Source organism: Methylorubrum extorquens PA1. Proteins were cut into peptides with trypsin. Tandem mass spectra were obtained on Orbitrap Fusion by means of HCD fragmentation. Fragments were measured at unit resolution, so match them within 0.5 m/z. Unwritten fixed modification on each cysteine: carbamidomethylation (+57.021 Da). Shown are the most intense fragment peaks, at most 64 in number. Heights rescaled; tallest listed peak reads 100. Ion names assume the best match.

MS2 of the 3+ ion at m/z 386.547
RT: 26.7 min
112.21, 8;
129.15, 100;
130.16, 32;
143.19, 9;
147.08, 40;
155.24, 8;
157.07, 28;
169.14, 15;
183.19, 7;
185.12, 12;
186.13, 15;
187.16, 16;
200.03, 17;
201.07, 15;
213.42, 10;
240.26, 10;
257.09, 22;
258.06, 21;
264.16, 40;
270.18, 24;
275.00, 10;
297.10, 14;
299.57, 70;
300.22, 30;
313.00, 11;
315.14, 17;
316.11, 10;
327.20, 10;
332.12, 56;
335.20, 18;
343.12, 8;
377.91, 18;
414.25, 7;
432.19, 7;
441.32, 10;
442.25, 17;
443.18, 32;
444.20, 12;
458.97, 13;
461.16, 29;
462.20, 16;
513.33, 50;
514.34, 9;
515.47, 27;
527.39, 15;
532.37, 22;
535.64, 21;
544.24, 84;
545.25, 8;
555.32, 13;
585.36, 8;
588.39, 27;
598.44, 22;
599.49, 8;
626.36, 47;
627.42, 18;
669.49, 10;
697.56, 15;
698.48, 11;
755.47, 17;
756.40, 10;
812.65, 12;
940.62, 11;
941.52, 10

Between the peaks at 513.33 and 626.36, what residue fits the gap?
The interval measures 113.03 and matches leucine or isoleucine (L/I), residue mass 113.08.

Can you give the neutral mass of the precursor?
It is 1156.619 Da, since (m/z − 1.00728) × 3 gives that value.

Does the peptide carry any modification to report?
Negative.

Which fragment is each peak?
b_2+	129.15
y_1+	147.08
b_5++ or y_2-H2O+	257.09
y_2+	275.00
y_3+	332.12
b_9++	442.25
y_8++	458.97
y_4+	461.16
b_5+	513.33
b_5+ iso1	514.34
y_9++	515.47
y_5+	532.37
y_10++	544.24
b_6+	626.36
b_6+ iso1	627.42
b_7+	697.56

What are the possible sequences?
AGLRDLAEGQK, 99%

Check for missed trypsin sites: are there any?
1, on the C-terminal side of R4.